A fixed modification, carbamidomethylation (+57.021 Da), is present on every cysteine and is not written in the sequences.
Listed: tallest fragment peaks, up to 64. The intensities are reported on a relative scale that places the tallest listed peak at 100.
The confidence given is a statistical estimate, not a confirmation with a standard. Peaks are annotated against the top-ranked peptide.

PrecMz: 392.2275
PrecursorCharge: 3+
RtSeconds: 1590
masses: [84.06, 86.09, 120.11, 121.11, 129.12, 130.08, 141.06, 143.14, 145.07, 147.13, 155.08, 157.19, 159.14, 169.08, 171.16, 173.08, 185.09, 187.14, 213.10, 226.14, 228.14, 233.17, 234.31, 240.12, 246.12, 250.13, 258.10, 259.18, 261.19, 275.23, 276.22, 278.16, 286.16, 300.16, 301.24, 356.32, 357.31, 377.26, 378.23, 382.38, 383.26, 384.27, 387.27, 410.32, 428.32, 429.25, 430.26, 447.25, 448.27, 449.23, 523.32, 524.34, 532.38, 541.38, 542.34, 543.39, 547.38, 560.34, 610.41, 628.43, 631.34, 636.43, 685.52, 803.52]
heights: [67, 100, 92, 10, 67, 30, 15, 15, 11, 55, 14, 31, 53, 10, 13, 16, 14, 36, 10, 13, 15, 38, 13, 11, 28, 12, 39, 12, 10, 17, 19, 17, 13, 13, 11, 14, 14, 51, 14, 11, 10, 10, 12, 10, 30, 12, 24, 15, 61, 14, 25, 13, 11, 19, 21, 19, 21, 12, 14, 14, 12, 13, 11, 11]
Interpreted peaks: imm L/I (86.09), y(1)-H2O+ (129.12), y(4)+ (448.27), y(1)+ (147.13), y(3)+ (377.26), b(3)++ (157.19), b(4)+ (428.32), y(4)-H2O+ (430.26), y(5)+ (547.38), b(5)+ (541.38), y(2)+ (276.22), y(3)+ 13C (378.23), b(6)-H2O+ (610.41), b(6)+ (628.43), y(4)+ 13C (449.23), b(4)-H2O+ (410.32)
Proposed sequence: KLADLSVATEK (secure, 99%)
Mods: none | Precursor mass error: +0.1 ppm | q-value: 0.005 | Taxon: Toxoplasma gondii | Precursor neutral mass: 1173.661 Da | Stretches of unproven order: K1-A3

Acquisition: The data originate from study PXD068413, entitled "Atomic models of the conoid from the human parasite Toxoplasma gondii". organism=Toxoplasma gondii. Cryo-EM structures of the Toxoplasma gondii conoid complexes were determined and conoid proteins identified. Proteomics of isolated conoid preparations (gel-separated, pooled sections) supported protein identification; a single run is deposited. The proteins were cleaved with trypsin. Analysis was carried out on Orbitrap Eclipse. Fragment tolerance: 0.5 m/z.